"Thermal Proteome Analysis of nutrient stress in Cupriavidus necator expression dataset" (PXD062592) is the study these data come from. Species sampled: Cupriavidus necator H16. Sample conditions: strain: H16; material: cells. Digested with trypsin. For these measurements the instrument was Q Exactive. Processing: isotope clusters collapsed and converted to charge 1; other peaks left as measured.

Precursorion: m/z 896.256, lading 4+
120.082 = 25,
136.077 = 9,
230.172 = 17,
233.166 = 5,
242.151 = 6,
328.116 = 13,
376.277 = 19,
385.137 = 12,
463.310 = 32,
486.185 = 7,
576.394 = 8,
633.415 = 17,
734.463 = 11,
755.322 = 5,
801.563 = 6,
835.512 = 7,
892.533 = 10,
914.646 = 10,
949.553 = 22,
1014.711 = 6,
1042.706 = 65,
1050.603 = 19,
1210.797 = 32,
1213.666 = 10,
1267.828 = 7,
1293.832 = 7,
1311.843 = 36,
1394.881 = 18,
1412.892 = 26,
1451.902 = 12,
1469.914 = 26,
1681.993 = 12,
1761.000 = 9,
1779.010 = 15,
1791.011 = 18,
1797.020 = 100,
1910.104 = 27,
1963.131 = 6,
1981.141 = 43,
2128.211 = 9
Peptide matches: {"[+229.1629]-K[+229.1629]LTLQPATTGPDDIAFLQYTGGTTGISK[+229.1629]": 0.99}
Mods: a TMT 6/10/11-plex tag on the N-terminus, a TMT 6/10/11-plex tag on K1 and a TMT 6/10/11-plex tag on K28; Molecular formula: C153[13C]12H268N35[15N]3O49; Calculated mass: 3580.9961 Da; Backbone bonds with an ion: 22 of 27; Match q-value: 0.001; Protein: Long-chain-fatty-acid--CoA ligase (fadD3, Q0K6K9); Position in protein: 194-221
Annotated peaks:
120.082 → imm. F
136.077 → imm. Y
230.172 → cleaved tag
242.151 → internal LQ
328.116 → internal PDD
376.277 → y1
385.137 → internal GPDD
463.310 → y2
576.394 → y3
633.415 → y4
734.463 → y5
801.563 → b3
835.512 → y6
892.533 → y7
914.646 → b4
949.553 → y8
1014.711 → a5
1042.706 → b5
1050.603 → y9
1210.797 → b7
1213.666 → y10
1293.832 → b8-H2O
1311.843 → b8
1394.881 → b9-H2O
1412.892 → b9
1451.902 → b10-H2O
1469.914 → b10
1681.993 → b12
1779.010 → b13-H2O
1797.020 → b13
1910.104 → b14
1963.131 → b15-H2O
1981.141 → b15
2128.211 → b16